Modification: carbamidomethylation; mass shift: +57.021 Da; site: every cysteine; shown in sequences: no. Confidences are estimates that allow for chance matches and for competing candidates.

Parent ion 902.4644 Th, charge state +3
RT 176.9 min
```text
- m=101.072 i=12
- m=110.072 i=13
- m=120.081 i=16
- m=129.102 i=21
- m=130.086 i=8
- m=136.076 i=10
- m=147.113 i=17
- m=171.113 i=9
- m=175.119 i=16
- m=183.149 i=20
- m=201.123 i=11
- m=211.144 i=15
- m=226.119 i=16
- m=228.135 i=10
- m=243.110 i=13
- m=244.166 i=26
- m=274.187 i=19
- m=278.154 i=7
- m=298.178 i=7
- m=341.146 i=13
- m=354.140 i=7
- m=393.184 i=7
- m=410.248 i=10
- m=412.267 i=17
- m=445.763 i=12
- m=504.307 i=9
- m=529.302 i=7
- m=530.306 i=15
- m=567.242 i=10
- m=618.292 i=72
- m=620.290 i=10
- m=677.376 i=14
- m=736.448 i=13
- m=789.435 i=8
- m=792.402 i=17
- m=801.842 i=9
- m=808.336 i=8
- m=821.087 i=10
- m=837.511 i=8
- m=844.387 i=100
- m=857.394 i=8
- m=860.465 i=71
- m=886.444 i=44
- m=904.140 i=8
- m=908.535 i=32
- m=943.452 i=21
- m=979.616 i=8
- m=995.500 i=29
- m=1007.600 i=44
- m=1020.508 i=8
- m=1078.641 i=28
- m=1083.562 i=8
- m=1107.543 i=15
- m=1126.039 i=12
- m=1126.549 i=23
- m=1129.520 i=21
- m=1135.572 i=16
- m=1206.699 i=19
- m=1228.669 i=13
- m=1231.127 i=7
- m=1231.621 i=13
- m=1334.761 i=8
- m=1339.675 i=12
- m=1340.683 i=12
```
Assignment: [+43.0058]-VLRPQVTAVAQQNQGEVPEPQDMK (prob. 99%)
Mods: carbamylation on the N-terminus; Molecular formula: C114H189N35O39S; Monoisotopic mass: 2704.3603 Da; Bond coverage: 14 of 23; Source protein: Cytoplasmic dynein 1 heavy chain 1 (DYNC1H1, Q14204); Location: 483-506; Species: Homo sapiens; Observed mass: 2704.371 Da
Fragment ions: [(101.072, "immonium Q"), (129.102, "y1-H2O"), (130.086, "y1-NH3"), (147.113, "y1"), (171.113, "internal-AV"), (201.123, "internal-VT"), (226.119, "internal-PQ"), (228.135, "internal-QV"), (243.110, "internal-QN"), (278.154, "y2"), (341.146, "internal-PQD"), (393.184, "y3"), (410.248, "b7-H2O^2"), (412.267, "b3"), (445.763, "b8-H2O^2"), (504.307, "b9^2"), (567.242, "internal-PEPQD"), (618.292, "y5"), (620.290, "y11-H2O^2"), (736.448, "b6"), (844.387, "y7"), (908.535, "b8"), (943.452, "y8"), (1007.600, "b9"), (1078.641, "b10"), (1129.520, "y10"), (1206.699, "b11"), (1334.761, "b12")]

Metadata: This one is from Homo sapiens. Conditions of this sample: material: cell line; strain: KURAMOCHI. Proteins were proteolysed with trypsin. Spectra were acquired by HCD fragmentation.